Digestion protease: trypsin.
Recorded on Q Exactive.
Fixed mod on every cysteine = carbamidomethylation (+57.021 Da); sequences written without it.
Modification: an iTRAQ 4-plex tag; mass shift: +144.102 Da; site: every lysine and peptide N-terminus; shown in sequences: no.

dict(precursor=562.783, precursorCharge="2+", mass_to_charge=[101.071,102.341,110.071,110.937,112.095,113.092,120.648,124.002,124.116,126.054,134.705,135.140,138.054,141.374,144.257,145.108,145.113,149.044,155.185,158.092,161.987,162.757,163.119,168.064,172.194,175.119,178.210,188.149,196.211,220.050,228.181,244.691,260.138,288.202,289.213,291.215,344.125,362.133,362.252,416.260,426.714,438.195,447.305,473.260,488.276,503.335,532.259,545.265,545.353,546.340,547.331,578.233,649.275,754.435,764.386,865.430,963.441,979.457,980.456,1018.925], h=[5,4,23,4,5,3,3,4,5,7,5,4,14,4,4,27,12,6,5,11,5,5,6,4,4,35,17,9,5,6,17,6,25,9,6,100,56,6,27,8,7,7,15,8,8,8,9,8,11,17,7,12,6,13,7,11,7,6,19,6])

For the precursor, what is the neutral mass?
The m/z less the proton mass (1.00728), all multiplied by 2, is 1123.551 Da.

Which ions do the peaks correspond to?
145.108,cleaved tag
260.138,b1
291.215,y1
362.252,y2
547.331,y4
578.233,b4
649.275,b5
764.386,y6
865.430,y7

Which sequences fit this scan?
DTCGANAK [firm]

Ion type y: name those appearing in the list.
y1, y2, y4, y6 and y7.

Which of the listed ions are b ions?
b1, b4 and b5.

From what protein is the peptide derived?
Barrier-to-autointegration factor (Banf1, O54962), residues 65 to 72.

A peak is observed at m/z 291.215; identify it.
The ion at m/z 291.215 is y1, corresponding to the last residue (K), charge 1+.